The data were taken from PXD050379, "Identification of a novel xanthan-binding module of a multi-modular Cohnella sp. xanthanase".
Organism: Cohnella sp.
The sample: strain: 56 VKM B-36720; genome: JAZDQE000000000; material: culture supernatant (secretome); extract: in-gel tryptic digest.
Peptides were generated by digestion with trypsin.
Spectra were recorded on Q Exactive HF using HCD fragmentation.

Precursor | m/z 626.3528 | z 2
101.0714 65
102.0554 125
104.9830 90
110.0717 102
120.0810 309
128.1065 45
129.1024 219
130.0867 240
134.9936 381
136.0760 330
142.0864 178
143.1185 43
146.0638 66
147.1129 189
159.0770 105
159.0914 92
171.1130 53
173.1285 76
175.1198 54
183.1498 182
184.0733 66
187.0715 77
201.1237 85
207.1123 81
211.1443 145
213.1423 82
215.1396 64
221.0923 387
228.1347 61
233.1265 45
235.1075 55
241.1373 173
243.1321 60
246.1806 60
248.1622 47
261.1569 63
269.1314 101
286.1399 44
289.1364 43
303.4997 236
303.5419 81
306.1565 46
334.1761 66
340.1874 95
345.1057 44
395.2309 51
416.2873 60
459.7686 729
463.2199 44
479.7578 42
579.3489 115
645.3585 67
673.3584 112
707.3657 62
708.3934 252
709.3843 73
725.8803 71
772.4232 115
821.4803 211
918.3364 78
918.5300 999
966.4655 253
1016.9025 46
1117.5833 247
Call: YGIPLEYGLVK, firm, 99%
Theoretical neutral mass: 1250.6911 Da; Intensity explained: 55%; Backbone bonds with an ion: 8 of 10; Protein: ABC transporter substrate-binding protein (KB449_32955, A0ABT6TSF5); Stretches of unproven order: Y1-G2, G8-L9
Ion assignments: 918.53: y8, 459.77: y8++, 221.09: b2, 136.08: immonium Y, 708.39: y6, 130.09: y1-NH3, 129.10: y1-H2O, 821.48: y7, 147.11: y1, 183.15: int IP-CO, 211.14: int IP, 102.06: immonium E, 579.35: y5, 673.36: b6, 340.19: int PLE, 645.36: a6, 334.18: b3, 215.14: int LE-CO, 246.18: y2, 416.29: y4, 243.13: int LE, 171.11: int GI, 463.22: int LEYG, 143.12: int GI-CO